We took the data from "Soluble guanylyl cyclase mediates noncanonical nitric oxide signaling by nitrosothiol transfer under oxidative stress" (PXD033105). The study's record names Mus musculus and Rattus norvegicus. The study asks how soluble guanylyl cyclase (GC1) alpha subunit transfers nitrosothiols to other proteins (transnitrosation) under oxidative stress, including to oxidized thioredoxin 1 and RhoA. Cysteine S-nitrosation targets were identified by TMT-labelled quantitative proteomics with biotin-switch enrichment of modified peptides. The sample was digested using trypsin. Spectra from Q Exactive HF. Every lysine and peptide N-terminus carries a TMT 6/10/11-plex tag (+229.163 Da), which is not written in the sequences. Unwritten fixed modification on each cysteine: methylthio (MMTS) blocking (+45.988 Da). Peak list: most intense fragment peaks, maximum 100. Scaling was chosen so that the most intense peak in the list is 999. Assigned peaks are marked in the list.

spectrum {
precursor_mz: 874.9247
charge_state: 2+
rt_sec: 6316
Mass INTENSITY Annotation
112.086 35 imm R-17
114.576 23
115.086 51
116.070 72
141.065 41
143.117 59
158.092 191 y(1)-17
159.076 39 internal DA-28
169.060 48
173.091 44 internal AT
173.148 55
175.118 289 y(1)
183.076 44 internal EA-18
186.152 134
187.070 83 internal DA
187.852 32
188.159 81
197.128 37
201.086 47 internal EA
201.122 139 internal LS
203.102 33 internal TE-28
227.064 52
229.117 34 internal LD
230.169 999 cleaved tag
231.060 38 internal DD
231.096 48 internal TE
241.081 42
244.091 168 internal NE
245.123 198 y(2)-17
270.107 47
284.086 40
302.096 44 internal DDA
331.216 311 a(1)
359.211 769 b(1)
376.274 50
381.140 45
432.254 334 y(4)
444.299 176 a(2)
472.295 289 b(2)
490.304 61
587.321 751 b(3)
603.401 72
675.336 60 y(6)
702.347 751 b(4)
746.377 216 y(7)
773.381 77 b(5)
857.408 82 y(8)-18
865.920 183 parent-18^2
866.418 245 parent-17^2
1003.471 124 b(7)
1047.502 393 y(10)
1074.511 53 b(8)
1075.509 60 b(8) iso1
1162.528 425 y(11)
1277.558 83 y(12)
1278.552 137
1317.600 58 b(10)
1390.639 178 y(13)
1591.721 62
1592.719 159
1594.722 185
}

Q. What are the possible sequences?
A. ELDDATEANEGLSR 99%

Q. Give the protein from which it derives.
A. Myosin-10 (Myh10, Q61879, Mus musculus), residues 1906 to 1919; the same sequence is also encoded elsewhere (other genes: 2).

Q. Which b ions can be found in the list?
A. b1, b2, b3, b4, b5, b7, b8 and b10.

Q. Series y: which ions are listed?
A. y1, y4, y6, y7, y10, y11, y12 and y13.